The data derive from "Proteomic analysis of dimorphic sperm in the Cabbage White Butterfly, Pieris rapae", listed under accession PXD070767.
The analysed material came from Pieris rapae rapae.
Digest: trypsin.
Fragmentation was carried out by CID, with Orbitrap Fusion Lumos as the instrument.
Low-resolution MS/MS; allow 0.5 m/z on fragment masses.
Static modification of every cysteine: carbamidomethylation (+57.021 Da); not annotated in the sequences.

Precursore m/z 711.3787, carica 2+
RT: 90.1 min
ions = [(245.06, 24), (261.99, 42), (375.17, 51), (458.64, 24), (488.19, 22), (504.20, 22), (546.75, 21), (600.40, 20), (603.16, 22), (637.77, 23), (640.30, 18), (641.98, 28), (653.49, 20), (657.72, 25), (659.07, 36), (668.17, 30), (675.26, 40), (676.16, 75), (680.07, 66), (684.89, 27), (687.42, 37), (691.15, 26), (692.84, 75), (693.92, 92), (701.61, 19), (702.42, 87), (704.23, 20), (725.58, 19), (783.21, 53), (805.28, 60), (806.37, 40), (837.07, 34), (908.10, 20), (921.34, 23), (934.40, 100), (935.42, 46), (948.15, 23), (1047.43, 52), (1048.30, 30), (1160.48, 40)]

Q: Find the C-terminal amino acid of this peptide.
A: Lysine, K.

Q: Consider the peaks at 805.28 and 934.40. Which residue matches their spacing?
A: The observed gap, 129.12, agrees with the residue mass of glutamate (E), 129.04.

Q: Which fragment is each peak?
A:
504.20: y4
603.16: y5
704.23: y6
805.28: y7
934.40: y8
1047.43: y9
1160.48: y10
637.77: y11++
261.99: b2
488.19: b4
458.64: y8-H2O++
245.06: b2-NH3
375.17: y3 or b3
702.42: precursor-H2O++
806.37: y7 13C
935.42: y8 13C
1048.30: y9 13C

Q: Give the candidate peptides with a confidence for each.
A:
  FNLLETTVEDLK (confidence 99%)

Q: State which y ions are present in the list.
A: y4, y5, y6, y7, y8, y9, y10 and y11.

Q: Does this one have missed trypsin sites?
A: The peptide contains none.

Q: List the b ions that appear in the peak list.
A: b2 and b4.